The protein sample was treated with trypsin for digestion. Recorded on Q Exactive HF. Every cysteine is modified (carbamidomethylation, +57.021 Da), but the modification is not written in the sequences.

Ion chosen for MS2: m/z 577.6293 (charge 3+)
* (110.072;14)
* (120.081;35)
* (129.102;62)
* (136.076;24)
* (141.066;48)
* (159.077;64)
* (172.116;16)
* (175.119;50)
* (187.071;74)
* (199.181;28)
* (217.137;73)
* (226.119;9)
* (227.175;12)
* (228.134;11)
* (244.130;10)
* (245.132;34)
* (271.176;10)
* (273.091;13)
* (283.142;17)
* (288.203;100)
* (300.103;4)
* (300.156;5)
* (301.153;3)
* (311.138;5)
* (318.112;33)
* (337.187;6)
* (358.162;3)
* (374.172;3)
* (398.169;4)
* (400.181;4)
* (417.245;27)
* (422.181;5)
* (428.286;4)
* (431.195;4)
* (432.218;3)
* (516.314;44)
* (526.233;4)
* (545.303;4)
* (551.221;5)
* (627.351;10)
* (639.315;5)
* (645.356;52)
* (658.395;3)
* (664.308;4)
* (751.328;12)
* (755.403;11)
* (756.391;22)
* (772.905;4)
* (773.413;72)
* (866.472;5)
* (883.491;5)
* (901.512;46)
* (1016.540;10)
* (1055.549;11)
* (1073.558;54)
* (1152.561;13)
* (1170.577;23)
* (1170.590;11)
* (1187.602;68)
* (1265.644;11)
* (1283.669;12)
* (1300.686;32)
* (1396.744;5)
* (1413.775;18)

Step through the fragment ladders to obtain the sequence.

A precursor at m/z 577.6293 with charge 3+ means a neutral mass of 1729.866 Da.

y ions in order from the C-terminus, measured from water plus a proton (19.018):
y1 175.119: +156.101 = R
y2 288.203: +113.084 = L/I
y3 417.245: +129.042 = E
y4 516.314: +99.069 = V
y5 645.356: +129.042 = E
y6 773.413: +128.057 = Q
y7 901.512: +128.099 = K
y8 1016.540: +115.028 = D
y9 1073.558: +57.018 = G
y10 1187.602: +114.044 = N
y11 1300.686: +113.084 = L/I
y12 1413.775: +113.089 = L/I
From the final y ion to the full peptide (MH+): 317.10 = residues not identified by this step

Stepping through the b ions from the N-terminus, beginning from a proton (1.007):
b? 187.071: +186.064 = possibly W, or A + D, or E + G (order not shown)
b? 318.112: +131.041 = M
b? 431.195: +113.083 = L/I

These steps get as far as <186.064>MLLNGDKQEVELR, leaving the gaps open. Read L as L or I.

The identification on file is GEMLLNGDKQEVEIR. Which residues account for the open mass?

186.064 = GE (calculated 186.064)
Total: 1729.867 Da calculated, 1729.866 Da from the precursor.

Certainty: secure, 99%
Matched peaks: 288.203 -> y(2), 187.071 -> b(2), 217.137 -> ML-CO internal, 773.413 -> y(6), 1187.602 -> y(10), 159.077 -> a(2), 1073.558 -> y(9), 645.356 -> y(5), 175.119 -> y(1), 901.512 -> y(7), 516.314 -> y(4), 245.132 -> ML internal, 318.112 -> b(3), 1300.686 -> y(11), 199.181 -> LL-CO internal, 417.245 -> y(3), 1170.577 -> y(10)-NH3, 756.391 -> y(6)-NH3, 1413.775 -> y(12), 1283.669 -> y(11)-NH3, 227.175 -> LL internal, 1055.549 -> y(9)-H2O, 228.134 -> LN internal, 755.403 -> y(6)-H2O, 244.130 -> DK internal, 271.176 -> y(2)-NH3, 1016.540 -> y(8), 627.351 -> y(5)-H2O, 1396.744 -> y(12)-NH3, 300.103 -> b(3)-H2O, 431.195 -> b(4), 400.181 -> LNGD internal, 772.905 -> y(13)²⁺, 301.153 -> GDK internal, 374.172 -> EML internal, 358.162 -> EVE internal